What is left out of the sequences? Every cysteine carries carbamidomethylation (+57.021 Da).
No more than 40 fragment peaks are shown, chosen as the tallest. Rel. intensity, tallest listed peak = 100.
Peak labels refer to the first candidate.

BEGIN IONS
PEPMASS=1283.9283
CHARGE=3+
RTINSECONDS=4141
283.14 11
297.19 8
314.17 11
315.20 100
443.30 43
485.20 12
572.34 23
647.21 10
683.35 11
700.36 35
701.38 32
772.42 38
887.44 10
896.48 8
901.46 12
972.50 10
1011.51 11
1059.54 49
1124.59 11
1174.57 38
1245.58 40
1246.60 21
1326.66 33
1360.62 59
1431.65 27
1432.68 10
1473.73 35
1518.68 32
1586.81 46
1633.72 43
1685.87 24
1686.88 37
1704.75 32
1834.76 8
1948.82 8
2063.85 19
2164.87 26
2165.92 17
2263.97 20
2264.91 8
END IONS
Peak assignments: 297.19 y3-H2O+; 314.17 b3+; 315.20 y3+; 443.30 y4+; 572.34 y5+; 683.35 b7-NH3+; 700.36 b7+; 701.38 y6+; 772.42 y7+; 896.48 b9+; 901.46 y8+; 972.50 y9+; 1011.51 b10+; 1059.54 y10+; 1124.59 b11+; 1174.57 y11+; 1245.58 y12+; 1326.66 b13+; 1360.62 y13+; 1431.65 y14+; 1473.73 b14+; 1518.68 y15+; 1586.81 b15+; 1633.72 y16+; 1685.87 b16+; 1686.88 b16+ 13C; 1704.75 y17+; 1948.82 y19+; 2063.85 y20+; 2164.87 y21+; 2263.97 y22+
Candidate: VVDSNGKPVDLSDFIVTDDEADSADADSAEAEEKPAK, probability 0.99
PTMs: none
Bond coverage: 26 of 36
Order taken from the database: V1-D3, S4-K7, P8-V9, S12-D13, D19-E20, P35-K37

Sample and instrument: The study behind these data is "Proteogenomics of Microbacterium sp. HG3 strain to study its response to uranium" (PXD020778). The sample originates from Microbacterium sp. Experimental condition: strain: HG3. Protease used: trypsin. The data come from Q Exactive HF.